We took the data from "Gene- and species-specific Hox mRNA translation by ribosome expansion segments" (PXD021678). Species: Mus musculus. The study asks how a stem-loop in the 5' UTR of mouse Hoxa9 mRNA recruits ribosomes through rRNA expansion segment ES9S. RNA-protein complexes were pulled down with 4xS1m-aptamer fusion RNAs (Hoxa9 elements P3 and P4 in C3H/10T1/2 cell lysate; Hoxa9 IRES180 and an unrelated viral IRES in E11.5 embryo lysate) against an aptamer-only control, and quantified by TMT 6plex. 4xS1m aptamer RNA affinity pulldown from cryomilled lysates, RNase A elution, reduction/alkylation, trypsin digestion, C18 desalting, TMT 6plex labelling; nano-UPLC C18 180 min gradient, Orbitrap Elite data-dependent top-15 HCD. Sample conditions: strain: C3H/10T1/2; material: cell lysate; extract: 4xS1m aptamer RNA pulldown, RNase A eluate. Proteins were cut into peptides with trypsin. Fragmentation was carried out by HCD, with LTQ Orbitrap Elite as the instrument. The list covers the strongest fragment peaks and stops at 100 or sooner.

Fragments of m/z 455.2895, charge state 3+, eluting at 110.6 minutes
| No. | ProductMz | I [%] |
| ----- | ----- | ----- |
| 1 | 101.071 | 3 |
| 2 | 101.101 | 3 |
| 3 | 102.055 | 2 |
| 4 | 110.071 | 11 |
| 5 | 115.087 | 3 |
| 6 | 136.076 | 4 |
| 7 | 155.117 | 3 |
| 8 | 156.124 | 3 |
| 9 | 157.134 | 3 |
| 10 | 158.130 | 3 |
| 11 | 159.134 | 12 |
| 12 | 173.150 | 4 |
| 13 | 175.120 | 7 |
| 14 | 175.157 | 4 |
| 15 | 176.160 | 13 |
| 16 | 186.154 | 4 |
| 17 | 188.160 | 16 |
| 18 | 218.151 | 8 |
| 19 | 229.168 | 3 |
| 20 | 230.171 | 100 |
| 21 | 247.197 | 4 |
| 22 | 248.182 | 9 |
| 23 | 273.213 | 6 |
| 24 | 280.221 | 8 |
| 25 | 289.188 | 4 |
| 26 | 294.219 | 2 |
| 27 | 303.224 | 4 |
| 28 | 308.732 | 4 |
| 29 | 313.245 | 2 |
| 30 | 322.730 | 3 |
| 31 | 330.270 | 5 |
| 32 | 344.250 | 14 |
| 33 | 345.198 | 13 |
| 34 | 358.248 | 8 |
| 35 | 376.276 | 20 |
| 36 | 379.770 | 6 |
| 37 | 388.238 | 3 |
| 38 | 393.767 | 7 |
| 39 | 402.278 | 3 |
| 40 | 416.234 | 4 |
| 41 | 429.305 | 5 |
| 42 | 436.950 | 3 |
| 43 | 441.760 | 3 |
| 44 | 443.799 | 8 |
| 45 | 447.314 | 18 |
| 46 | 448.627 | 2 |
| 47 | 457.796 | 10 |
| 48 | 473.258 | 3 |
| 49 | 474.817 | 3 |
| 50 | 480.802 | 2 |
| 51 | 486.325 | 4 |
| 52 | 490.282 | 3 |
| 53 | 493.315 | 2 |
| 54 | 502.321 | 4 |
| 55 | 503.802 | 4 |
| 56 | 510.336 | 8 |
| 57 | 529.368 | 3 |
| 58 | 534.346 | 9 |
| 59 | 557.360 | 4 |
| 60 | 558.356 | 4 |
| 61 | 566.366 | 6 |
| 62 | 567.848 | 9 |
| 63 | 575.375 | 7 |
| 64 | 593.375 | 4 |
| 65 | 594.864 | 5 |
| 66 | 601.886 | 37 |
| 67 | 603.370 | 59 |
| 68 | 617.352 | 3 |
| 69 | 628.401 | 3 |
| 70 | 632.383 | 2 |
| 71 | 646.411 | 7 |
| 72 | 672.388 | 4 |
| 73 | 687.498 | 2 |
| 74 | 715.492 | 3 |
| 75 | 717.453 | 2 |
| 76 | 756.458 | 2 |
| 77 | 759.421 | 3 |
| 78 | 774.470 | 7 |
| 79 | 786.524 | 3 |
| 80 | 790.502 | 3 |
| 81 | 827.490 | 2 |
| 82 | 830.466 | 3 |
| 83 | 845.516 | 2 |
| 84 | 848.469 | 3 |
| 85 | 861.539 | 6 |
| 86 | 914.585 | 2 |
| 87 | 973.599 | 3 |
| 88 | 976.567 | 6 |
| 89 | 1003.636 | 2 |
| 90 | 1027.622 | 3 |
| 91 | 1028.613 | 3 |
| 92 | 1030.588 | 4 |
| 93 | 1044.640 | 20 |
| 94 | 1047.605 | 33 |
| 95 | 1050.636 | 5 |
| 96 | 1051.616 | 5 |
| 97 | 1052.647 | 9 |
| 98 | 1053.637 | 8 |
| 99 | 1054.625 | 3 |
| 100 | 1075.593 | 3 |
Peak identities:
- y1+ +K(+229.16), 376.276
- y2+ +A, 447.314
- y3+ +S, 534.346
- y5++ +GK(+229.16), 474.817
- y6++ +A, 510.336
- b1+ +(+229.16)-D, 345.198
- b2+ +A, 416.234
- b3+ +G, 473.258
- y2-H2O+, 429.305
- a2+, 388.238
- cleaved tag, 230.171
Proposed sequence: (+229.16)-DAGK(+229.16)SAK(+229.16)
Est. probability: 90%
Mods: a TMT 6/10/11-plex tag on the N-terminus, a TMT 6/10/11-plex tag on K4 and a TMT 6/10/11-plex tag on K7 | Formula: C51[13C]12H109N12[15N]3O17 | Theoretical neutral mass: 1362.8439 Da | Mass error: +2.0 ppm | Intensity explained: 25% | Protein: Small ribosomal subunit protein eS25 (Rps25, P62852) | Location: 11-17 | Organism: Mus musculus | Observed mass: 1362.847 Da | Residues the ladder does not order: none
Probably mixed in: (+229.16)-K(+229.16)GAAQAK(+229.16), charge 3, m/z 454.30; its peaks: y3+ 575.375, y4+ 646.411, b3+ 715.492, y6+ 774.470, b4+ 786.524, b5+ 914.585